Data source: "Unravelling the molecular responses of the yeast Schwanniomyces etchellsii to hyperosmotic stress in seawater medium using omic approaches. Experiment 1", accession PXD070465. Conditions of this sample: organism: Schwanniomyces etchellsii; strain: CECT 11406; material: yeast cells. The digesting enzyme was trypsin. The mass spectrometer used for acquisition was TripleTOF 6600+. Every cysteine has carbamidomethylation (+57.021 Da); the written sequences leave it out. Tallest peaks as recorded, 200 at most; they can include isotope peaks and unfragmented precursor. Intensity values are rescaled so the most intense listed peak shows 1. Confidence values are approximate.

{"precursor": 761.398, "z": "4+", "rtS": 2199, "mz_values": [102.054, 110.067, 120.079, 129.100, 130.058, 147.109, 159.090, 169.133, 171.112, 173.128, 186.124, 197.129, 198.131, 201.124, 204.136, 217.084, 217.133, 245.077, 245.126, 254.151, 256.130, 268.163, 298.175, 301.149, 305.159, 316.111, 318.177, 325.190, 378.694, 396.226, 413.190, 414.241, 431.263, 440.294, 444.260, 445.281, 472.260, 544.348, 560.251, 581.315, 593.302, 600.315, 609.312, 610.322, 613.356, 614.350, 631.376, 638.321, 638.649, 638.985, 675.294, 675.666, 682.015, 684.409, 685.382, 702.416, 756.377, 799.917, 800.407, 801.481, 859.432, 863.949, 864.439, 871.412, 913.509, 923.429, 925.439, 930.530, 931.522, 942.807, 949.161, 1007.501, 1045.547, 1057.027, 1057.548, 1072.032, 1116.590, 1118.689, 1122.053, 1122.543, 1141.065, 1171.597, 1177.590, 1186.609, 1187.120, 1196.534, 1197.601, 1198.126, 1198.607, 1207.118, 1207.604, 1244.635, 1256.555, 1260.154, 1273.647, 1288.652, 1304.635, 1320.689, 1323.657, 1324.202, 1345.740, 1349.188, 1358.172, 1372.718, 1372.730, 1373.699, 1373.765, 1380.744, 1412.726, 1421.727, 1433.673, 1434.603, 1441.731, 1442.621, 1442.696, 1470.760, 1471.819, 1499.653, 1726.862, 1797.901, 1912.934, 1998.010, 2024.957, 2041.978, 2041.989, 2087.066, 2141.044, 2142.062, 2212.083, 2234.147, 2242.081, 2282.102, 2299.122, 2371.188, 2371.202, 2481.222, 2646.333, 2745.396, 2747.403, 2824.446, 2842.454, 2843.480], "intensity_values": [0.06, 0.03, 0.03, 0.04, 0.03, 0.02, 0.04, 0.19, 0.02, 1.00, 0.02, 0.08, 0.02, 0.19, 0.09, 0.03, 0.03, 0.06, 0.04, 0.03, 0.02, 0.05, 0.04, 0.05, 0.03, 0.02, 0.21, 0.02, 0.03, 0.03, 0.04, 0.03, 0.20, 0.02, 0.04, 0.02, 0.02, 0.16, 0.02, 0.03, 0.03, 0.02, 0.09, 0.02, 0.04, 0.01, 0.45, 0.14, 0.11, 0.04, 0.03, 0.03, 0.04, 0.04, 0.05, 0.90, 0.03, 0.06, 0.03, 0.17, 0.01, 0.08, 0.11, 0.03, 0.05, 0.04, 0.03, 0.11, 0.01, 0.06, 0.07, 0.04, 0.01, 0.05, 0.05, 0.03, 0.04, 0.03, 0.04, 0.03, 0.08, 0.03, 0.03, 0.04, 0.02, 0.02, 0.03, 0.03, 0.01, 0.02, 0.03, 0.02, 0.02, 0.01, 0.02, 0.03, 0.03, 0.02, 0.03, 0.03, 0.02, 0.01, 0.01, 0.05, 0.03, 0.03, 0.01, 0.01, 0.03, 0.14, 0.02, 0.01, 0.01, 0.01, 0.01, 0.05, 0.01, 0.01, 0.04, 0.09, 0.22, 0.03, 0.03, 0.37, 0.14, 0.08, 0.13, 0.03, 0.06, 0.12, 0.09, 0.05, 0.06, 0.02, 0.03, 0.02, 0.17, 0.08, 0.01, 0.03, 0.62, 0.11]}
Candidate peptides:
  SLPVAGFHFDFVRVPEQADEVASILNGK | 0.99
Modifications: none; Chemical formula: C139H212N36O41; Monoisotopic mass: 3041.5611 Da; Share of listed intensity explained: 63%; Bond coverage: 19 of 27; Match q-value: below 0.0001; Residues whose order the peaks leave open: S1-L2, A5-F7, D10-V14, G27-K28
Annotation: 204.136 [y2]; 318.177 [y3]; 431.263 [y4]; 544.348 [y5]; 631.376 [y6]; 702.416 [y7]; 801.481 [y8]; 930.530 [y9]; 1045.547 [y10]; 1116.590 [y11]; 1244.635 [y12]; 1373.699 [y13]; 1470.760 [y14]; 2087.066 [y19]; 2234.147 [y20]; 2371.202 [y21]; 2646.333 [y24]; 1323.657 [y24++]; 2745.396 [y25]; 2842.454 [y26]; 1421.727 [y26++]; 201.124 [b2]; 298.175 [b3]; 600.315 [b16+++]; 1998.010 [b18]; 1057.027 [b19++]; 2242.081 [b20]; 186.124 [y2-H2O]; 301.149 [y3-NH3]; 414.241 [y4-NH3]; 613.356 [y6-H2O]; 614.350 [y6-NH3]; 684.409 [y7-H2O]; 685.382 [y7-NH3]; 913.509 [y9-NH3]; 1177.590 [y21-NH3++]; 2824.446 [y26-H2O]; 1412.726 [y26-H2O++]; 1197.601 [b22-H2O++]; 2481.222 [b23-H2O]; 173.128 [a2]; 169.133 [internal PV-CO]; 171.112 [internal VA]; 197.129 [internal PV]; 245.077 [internal DE]; 413.190 [internal AGFH]; 609.312 [internal PVAGFH]; 102.054 [imm(E)]; 120.079 [imm(F)]; 198.131 [internal PV isotope]; 2843.480 [y26 isotope]